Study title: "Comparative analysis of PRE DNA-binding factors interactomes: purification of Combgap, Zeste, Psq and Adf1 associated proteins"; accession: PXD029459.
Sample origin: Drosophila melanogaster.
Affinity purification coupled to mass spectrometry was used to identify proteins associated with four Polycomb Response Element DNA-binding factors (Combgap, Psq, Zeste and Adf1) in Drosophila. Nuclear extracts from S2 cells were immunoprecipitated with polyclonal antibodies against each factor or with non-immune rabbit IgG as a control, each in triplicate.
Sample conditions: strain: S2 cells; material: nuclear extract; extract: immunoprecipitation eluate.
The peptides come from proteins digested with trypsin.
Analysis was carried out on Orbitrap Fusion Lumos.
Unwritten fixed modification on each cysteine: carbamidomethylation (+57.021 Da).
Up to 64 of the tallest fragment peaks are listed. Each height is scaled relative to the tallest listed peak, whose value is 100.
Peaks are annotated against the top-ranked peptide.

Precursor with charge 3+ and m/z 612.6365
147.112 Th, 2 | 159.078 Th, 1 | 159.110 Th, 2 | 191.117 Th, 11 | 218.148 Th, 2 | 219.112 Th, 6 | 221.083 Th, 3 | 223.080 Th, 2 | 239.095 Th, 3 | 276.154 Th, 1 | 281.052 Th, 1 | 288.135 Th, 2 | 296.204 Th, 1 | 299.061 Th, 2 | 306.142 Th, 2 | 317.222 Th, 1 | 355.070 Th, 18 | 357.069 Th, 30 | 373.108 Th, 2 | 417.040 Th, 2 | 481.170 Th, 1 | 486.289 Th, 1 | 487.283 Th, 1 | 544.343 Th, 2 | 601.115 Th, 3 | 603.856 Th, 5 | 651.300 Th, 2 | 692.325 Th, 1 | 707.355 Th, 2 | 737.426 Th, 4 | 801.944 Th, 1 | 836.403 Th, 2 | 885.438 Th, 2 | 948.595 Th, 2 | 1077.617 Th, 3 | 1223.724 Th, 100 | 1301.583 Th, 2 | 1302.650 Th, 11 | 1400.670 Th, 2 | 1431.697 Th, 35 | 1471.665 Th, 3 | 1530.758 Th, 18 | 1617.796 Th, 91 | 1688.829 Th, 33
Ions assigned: 147.112 y1; 159.078 internal AS; 159.110 y3++; 191.117 a2; 218.148 y2; 219.112 b2; 288.135 b3-H2O; 306.142 b3; 317.222 y3; 544.343 y5; 707.355 y12-H2O++; 836.403 b15-H2O++; 1302.650 y11; 1431.697 y12; 1530.758 y13; 1617.796 y14; 1688.829 y15
Candidate peptides:
1. FASVETCRPEDVQVAK (confidence 0.99)
Chemical formula: C78H126N22O27S
Monoisotopic mass: 1834.8883 Da
Mass error: -0.4 ppm
Share of listed intensity explained: 53%
Bond coverage: 9 of 15
From protein: alpha-glucosidase (CD98hc, A0A0B4KGE4)
Measured neutral mass: 1834.888 Da
Order not shown by the fragments: T6-D11, V12-Q13